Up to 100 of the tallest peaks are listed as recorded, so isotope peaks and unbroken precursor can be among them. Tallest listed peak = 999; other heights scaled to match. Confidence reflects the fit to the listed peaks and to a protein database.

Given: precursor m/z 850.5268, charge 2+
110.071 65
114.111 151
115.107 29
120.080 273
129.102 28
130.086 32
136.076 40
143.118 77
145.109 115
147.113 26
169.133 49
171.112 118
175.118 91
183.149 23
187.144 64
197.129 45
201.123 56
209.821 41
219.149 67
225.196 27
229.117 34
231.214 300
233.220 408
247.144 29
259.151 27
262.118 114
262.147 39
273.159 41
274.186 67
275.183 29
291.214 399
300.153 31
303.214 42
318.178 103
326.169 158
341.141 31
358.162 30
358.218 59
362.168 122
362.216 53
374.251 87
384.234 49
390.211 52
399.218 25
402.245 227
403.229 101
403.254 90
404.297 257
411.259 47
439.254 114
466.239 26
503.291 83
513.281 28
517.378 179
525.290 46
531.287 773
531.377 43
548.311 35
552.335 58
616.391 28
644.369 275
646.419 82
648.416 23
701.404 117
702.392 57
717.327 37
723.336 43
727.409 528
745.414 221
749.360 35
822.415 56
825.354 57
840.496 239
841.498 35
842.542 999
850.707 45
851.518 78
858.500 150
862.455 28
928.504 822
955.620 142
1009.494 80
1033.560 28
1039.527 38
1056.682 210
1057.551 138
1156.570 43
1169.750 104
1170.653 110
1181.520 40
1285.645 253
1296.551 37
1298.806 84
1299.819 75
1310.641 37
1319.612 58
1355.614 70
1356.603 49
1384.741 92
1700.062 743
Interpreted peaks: 114.111 [reporter ion], 115.107 [reporter ion], 145.109 [tag ion], 169.133 [internal PV-28], 197.129 [internal PV], 201.123 [internal TV], 229.117 [internal VE], 274.186 [y1-17], 275.183 [a2], 291.214 [y1], 326.169 [internal PVE], 374.251 [a3], 384.234 [b3-18], 402.245 [b3], 404.297 [y2], 411.259 [internal TIPV], 439.254 [internal IPVE], 503.291 [a4], 513.281 [b4-18], 517.378 [y3], 531.287 [b4], 552.335 [internal PVELI], 644.369 [b5], 646.419 [y4], 727.409 [b6-18], 745.414 [b6], 840.496 [b7-18], 841.498 [b7-18+i], 842.542 [y6], 858.500 [b7], 955.620 [y7], 1056.682 [y8], 1169.750 [y9], 1298.806 [y10], 1299.819 [y10+i]
Suggested sequence: [iTRAQ4plex]-GTVEITIPVELIK[iTRAQ4plex]
ID confidence: very strong
Chemical formula: C73[13C]6H138N16[15N]2O22
Calculated monoisotopic mass: 1699.0375 Da
Precursor error: +0.9 ppm
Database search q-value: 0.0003
Observed mass: 1699.039 Da

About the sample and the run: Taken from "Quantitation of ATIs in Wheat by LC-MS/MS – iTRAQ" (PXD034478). The study's record names Triticum aestivum and Triticum turgidum subsp. durum. Experimental condition: material: wholemeal flour (grain); extract: total extractable protein (50% 1-propanol, Tris-HCl, DTT), tryptic peptides; itraq mix: control cultivar (114, 116) and ATI-silenced line (115, 117). enzyme=trypsin. Spectra were acquired on Q Exactive HF.